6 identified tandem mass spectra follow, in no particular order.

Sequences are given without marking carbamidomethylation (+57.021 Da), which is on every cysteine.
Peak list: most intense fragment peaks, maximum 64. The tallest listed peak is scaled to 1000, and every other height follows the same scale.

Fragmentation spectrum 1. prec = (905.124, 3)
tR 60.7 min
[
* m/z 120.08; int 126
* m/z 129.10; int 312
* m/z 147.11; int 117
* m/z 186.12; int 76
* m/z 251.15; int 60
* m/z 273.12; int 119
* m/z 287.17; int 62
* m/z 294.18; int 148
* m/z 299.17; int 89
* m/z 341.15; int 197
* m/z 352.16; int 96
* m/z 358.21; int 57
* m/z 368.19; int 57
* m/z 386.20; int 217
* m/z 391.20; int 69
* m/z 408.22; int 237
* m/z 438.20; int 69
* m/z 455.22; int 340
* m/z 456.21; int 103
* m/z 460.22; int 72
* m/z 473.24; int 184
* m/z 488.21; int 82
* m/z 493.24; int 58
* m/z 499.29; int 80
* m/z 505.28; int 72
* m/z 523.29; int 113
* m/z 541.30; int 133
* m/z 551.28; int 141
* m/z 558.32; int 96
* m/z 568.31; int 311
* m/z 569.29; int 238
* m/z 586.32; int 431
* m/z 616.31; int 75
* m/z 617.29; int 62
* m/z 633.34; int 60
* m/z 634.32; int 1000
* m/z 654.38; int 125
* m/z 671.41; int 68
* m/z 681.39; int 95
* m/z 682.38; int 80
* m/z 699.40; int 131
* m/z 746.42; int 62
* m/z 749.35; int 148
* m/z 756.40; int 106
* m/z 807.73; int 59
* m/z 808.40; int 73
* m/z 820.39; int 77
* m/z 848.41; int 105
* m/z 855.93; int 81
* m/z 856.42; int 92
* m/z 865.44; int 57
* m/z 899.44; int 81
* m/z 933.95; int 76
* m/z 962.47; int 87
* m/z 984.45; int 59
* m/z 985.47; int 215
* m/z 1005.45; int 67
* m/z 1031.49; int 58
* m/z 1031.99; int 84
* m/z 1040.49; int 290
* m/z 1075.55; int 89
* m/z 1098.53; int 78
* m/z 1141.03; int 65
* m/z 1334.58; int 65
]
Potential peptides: {"KGTFAQLSELHCDKLHVDPENFK": 0.99}
Fragment annotation:
imm(F)	120.08
y1-H2O	129.10
y1	147.11
b2	186.12
b3	287.17
y2	294.18
int PEN	341.15
int HVD	352.16
y3-NH3	391.20
y3	408.22
b9-NH3²⁺	473.24
int PENF	488.21
y8²⁺	493.24
b5	505.28
b6-NH3	616.31
y5-NH3	617.29
b6	633.34
y5	634.32
b7	746.42
y6	749.35
b14²⁺	808.40
y7	848.41
b15-H2O²⁺	855.93
p-NH3³⁺	899.44
y8	985.47

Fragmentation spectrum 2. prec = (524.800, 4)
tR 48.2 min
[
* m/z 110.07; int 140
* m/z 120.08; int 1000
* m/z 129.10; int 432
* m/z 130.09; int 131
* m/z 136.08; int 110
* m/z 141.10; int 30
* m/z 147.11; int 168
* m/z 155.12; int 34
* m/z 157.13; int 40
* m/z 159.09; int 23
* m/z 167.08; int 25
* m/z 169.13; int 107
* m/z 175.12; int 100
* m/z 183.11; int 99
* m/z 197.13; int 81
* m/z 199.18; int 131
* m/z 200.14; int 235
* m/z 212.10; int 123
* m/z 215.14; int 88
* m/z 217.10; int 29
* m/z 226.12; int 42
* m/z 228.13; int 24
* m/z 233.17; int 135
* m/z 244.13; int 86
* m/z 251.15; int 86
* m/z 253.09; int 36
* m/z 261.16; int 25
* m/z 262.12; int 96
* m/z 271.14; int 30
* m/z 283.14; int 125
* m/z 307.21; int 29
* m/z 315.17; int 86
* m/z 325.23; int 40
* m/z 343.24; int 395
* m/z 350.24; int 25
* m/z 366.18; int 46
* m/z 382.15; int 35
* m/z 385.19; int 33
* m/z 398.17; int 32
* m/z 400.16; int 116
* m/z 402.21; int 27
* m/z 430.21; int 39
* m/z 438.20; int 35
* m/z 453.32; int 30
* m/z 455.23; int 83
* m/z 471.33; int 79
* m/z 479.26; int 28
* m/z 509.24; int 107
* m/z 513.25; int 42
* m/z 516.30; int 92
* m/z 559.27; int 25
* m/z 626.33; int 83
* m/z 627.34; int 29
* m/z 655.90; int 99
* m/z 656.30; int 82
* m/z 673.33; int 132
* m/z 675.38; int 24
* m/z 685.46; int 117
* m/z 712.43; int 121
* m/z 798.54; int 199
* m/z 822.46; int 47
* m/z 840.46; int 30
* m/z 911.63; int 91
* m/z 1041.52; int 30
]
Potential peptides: {"KDPNAFLFDHLLTLKPVK": 0.90}
Fragment annotation:
imm(H)	110.07
imm(F)	120.08
y1-H2O	129.10
y1-NH3	130.09
y1	147.11
int PV-CO	169.13
int PV	197.13
int PN	212.10
int LT	215.14
b2-H2O	226.12
int FL-CO	233.17
b2	244.13
int HL	251.15
int DH	253.09
int FL	261.16
int PNA	283.14
y3-H2O	325.23
y3	343.24
y9³⁺	350.24
int DHL	366.18
int DPNA	398.17
int FDH	400.16
int PNAF	430.21
b4-NH3	438.20
y4-H2O	453.32
b4	455.23
y4	471.33
int DHLL	479.26
b5-NH3	509.24
int LFDH	513.25
y11²⁺	655.90
b6-NH3	656.30
b6	673.33
y6	685.46
y12²⁺	712.43
y7	798.54
y8	911.63

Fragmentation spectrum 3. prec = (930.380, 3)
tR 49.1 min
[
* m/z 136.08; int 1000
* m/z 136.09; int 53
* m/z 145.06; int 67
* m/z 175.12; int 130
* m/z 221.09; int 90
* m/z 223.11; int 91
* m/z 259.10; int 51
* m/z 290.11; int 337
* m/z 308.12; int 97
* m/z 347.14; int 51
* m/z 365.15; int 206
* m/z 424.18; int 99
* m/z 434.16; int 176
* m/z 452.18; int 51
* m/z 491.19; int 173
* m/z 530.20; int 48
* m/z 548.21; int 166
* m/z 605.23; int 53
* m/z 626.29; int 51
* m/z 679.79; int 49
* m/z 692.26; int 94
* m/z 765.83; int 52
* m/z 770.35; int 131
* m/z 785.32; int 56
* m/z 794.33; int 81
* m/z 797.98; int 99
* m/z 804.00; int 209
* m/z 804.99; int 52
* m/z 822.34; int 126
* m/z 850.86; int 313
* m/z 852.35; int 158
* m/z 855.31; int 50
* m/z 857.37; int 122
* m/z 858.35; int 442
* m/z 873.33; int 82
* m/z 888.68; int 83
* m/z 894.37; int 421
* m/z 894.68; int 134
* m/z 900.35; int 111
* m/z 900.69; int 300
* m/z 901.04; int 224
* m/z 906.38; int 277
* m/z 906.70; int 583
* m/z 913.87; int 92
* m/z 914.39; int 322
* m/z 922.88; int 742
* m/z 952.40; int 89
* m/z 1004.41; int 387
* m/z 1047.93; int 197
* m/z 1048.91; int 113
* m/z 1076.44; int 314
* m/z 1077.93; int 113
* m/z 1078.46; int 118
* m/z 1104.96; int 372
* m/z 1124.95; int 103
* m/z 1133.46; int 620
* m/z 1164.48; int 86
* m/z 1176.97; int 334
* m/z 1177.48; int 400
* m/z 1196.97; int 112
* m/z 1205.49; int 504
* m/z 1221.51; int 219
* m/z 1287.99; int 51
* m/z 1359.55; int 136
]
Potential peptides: {"[Acetyl]-SSYGSGGGSYGSGGGGGGHGSYGSGSSSGGYR": 0.99}
Fragment annotation:
imm(Y)	136.08
int GS	145.06
y1	175.12
int YG	221.09
int GSGG	259.10
int SYG-H2O	290.11
int SYG	308.12
int YGSG	365.15
y6	626.29
y14²⁺	679.79
y8	770.35
y18-NH3²⁺	785.32
y29³⁺	804.00
y19²⁺	822.34
y20²⁺	850.86
y9	857.37
y30³⁺	858.35
y21²⁺	894.37
y22-H2O²⁺	913.87
y10	914.39
y22²⁺	922.88
y23²⁺	1004.41
y24²⁺	1047.93
y25²⁺	1076.44
y26²⁺	1104.96
y27-NH3²⁺	1124.95
y27²⁺	1133.46
y12	1164.48
y28²⁺	1176.97
y29-NH3²⁺	1196.97
y29²⁺	1205.49
y13	1221.51

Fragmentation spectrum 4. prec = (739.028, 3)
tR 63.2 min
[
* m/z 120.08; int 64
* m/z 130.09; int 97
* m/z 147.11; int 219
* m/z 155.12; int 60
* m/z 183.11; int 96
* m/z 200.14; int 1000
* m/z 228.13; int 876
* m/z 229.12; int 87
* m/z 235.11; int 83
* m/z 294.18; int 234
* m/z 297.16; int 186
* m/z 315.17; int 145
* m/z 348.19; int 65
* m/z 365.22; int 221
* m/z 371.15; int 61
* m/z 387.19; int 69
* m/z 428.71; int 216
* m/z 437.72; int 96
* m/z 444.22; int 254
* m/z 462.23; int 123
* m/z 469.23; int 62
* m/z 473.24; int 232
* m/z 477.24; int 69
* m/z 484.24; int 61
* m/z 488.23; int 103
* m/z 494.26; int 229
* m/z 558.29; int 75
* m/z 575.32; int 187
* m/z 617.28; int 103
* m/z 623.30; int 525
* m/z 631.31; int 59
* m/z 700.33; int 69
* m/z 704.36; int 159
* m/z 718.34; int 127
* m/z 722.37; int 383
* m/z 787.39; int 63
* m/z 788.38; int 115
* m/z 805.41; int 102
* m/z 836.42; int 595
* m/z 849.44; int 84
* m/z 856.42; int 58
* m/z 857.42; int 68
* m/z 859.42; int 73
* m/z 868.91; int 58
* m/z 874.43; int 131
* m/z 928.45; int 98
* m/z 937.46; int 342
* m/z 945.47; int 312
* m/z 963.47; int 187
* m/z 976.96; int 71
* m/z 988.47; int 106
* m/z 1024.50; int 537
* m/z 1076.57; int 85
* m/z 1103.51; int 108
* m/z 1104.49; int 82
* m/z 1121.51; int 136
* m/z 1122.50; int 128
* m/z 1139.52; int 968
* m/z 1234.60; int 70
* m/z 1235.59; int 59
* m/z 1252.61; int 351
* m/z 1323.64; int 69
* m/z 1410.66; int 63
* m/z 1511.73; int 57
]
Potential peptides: {"NLSFIETSALDSTNVEEAFK": 0.99}
Fragment annotation:
imm(F)	120.08
y1-NH3	130.09
y1	147.11
y3²⁺	183.11
a2	200.14
b2	228.13
int LD	229.12
int SF	235.11
y2	294.18
b3-H2O	297.16
b3	315.17
y3-NH3	348.19
y3	365.22
int SALD	387.19
b4-H2O	444.22
b4	462.23
y8²⁺	469.23
y4-NH3	477.24
y4	494.26
b5-NH3	558.29
b5	575.32
y5	623.30
b6	704.36
y6	722.37
b7-H2O	787.39
b7-NH3	788.38
b7	805.41
y7	836.42
y16-NH3²⁺	868.91
b8-H2O	874.43
y8	937.46
b9-H2O	945.47
b9	963.47
y9	1024.50
b10	1076.57
y10-H2O	1121.51
y10-NH3	1122.50
y10	1139.52
y11-H2O	1234.60
y11-NH3	1235.59
y11	1252.61
y12	1323.64
y13	1410.66
y14	1511.73

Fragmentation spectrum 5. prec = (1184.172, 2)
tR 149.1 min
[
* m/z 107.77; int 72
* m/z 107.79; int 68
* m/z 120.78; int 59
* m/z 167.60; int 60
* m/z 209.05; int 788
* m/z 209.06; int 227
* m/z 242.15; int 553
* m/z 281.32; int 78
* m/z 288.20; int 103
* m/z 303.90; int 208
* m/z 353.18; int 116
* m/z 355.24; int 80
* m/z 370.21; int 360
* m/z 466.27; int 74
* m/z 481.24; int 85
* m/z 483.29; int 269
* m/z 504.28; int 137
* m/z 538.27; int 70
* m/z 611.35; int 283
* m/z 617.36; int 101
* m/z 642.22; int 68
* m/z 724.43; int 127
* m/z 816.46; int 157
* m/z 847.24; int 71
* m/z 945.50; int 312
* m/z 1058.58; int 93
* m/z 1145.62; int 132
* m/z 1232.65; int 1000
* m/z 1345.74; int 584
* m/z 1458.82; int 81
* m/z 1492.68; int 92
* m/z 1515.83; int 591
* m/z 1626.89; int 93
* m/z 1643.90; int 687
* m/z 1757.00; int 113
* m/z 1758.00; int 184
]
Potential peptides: {"LQLQQIQGLISSIEAQLSELR": 0.99}
Fragment annotation:
b2	242.15
y2	288.20
b3	355.24
int QLQ	370.21
b4-NH3	466.27
b4	483.29
y4	504.28
b5	611.35
y5	617.36
b6	724.43
y7	816.46
y8	945.50
y9	1058.58
y10	1145.62
y11	1232.65
y12	1345.74
y13	1458.82
y14	1515.83
y15-NH3	1626.89
y15	1643.90
y16	1757.00
y16+i	1758.00

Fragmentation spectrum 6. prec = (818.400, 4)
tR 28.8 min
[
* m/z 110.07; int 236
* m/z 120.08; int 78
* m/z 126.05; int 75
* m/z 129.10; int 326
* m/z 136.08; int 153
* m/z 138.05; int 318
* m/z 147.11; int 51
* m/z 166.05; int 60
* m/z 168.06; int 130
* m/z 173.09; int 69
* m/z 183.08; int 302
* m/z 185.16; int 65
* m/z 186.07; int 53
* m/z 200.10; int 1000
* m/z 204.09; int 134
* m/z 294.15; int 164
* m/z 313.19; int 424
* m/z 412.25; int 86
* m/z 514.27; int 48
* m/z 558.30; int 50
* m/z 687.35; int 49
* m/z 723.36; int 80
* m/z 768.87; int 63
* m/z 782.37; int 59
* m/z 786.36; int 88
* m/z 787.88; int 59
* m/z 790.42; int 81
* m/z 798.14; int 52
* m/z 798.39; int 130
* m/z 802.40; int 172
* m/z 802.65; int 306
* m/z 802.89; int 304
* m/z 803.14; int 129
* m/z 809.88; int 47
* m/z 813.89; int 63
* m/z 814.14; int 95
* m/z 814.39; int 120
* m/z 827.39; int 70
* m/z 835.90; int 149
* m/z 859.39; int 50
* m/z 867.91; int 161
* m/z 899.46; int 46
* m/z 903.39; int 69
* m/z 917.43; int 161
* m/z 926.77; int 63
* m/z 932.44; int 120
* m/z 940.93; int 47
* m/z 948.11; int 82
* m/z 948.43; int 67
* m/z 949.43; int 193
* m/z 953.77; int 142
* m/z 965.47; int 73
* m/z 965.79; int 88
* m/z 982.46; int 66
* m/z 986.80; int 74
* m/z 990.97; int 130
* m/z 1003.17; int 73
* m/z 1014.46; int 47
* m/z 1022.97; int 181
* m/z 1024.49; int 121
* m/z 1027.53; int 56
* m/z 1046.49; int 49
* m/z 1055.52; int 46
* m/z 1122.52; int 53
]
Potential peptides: {"AQLVKEDKDAQFYCELNYRLPSGNHM[Oxidation]K": 0.90}
Fragment annotation:
imm(H)	110.07
imm(F)	120.08
y1-H2O	129.10
imm(Y)	136.08
y1	147.11
b2-NH3	183.08
b2	200.10
y2	294.15
b3	313.19
b4	412.25
b9²⁺	514.27
b12²⁺	687.35
y12²⁺	723.36
y7	786.36
y13²⁺	787.88
p-H2O⁴⁺	813.89
p-NH3⁴⁺	814.14
p-NH3⁴⁺+i	814.39
y14-CH4SO²⁺	835.90
y14-NH3²⁺	859.39
y14²⁺	867.91
y15-CH4SO²⁺	917.43
y15-NH3²⁺	940.93
y15²⁺	949.43
y23³⁺	953.77
y24³⁺	986.80
y16-CH4SO²⁺	990.97
y16-NH3²⁺	1014.46
y16²⁺	1022.97
y25³⁺	1024.49
b9	1027.53
y18²⁺	1122.52

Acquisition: Sample source (organism): Homo sapiens. Note that fragmentation was by HCD.